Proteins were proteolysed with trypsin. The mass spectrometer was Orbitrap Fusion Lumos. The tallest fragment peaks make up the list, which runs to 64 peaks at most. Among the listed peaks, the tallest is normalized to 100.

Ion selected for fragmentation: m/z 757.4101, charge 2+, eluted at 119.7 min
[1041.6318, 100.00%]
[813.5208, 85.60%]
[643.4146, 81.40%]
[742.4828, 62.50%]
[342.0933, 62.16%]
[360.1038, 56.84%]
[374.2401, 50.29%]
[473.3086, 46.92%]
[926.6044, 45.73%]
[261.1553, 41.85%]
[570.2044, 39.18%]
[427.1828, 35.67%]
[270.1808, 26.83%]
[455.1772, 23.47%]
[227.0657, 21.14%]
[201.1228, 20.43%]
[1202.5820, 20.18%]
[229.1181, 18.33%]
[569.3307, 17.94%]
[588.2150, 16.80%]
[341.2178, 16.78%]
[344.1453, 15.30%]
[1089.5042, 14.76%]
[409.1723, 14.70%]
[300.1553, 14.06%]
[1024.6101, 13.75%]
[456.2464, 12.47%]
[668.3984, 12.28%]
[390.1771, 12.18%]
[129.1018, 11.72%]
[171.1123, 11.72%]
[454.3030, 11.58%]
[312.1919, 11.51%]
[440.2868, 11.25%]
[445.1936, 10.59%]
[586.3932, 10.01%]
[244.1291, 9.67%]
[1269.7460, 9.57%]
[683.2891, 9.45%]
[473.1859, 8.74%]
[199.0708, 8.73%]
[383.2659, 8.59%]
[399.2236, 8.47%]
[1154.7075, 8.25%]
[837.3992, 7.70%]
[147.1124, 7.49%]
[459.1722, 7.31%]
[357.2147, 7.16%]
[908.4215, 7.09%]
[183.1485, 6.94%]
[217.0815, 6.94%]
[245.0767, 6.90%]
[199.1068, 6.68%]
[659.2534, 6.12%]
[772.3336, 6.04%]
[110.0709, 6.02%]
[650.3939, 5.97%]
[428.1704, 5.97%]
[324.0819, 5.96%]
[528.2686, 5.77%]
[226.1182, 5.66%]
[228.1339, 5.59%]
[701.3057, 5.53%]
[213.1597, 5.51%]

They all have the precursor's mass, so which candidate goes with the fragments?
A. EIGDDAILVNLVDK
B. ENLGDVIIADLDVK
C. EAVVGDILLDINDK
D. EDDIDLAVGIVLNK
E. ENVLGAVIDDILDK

Option: D; peptide: EDDIDLAVGIVLNK. Matches among the b and y ions: 2 for A, 1 for B, 4 for C, 18 for D and 2 for E.

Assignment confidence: 99%
Matched peaks: 147.1124 y1, 261.1553 y2, 374.2401 y3, 473.3086 y4, 586.3932 y5, 643.4146 y6, 742.4828 y7, 813.5208 y8, 926.6044 y9, 1041.6318 y10, 1154.7075 y11, 1269.7460 y12, 245.0767 b2, 360.1038 b3, 473.1859 b4, 588.2150 b5, 701.3057 b6, 772.3336 b7, 129.1018 y1-H2O, 244.1291 y2-NH3, 357.2147 y3-NH3, 1024.6101 y10-NH3, 227.0657 b2-H2O, 342.0933 b3-H2O, 455.1772 b4-H2O, 570.2044 b5-H2O, 683.2891 b6-H2O, 217.0815 a2, 445.1936 a4, 171.1123 internal AV, 201.1228 internal DI-CO, 213.1597 internal IV, 228.1339 internal LN, 229.1181 internal DI, 270.1808 internal VGI, 300.1553 internal DLA, 341.2178 internal LAVG, 344.1453 internal DDI, 383.2659 internal GIVL, 399.2236 internal DLAV, 440.2868 internal IVLN, 459.1722 internal DDID